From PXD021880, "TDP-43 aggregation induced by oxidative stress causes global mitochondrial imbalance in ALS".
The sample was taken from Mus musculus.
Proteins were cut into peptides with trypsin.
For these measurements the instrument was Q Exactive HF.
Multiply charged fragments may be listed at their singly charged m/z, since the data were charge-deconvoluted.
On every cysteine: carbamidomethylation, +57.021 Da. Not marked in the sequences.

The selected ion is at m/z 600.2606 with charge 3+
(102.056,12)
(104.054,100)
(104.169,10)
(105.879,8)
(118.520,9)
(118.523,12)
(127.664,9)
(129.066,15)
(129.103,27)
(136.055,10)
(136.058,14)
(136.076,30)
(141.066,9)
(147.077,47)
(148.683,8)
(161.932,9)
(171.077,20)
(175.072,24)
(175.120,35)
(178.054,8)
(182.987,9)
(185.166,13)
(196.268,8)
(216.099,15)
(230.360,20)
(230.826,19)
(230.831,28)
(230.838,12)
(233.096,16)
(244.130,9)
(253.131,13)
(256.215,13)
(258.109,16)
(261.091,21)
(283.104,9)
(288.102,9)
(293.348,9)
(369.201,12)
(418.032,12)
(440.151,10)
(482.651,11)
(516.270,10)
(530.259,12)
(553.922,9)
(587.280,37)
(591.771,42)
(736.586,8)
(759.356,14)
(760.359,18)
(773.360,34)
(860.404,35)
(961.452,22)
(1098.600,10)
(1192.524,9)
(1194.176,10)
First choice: SSMEGASTSTTENFGHR, 90%
PTMs: none; Molecular formula: C71H111N23O30S; Monoisotopic mass: 1797.7588 Da; Mass error: +0.7 ppm; Intensity explained: 36%; Source protein: F-box only protein 11 (Fbxo11, Q7TPD1); Precursor neutral mass: 1797.760 Da; Order not shown by the fragments: M3-S9, E12-N13, G15-H16
Peak identities: y1 = 175.120, y3 = 369.201, y4 = 516.270, y6 = 759.356, y7 = 860.404, y8 = 961.452, b2 = 175.072, b3-18 = 288.102, a2 = 147.077, int. GAS = 216.099, int. EGA = 258.109, E immonium = 102.056, M immonium = 104.054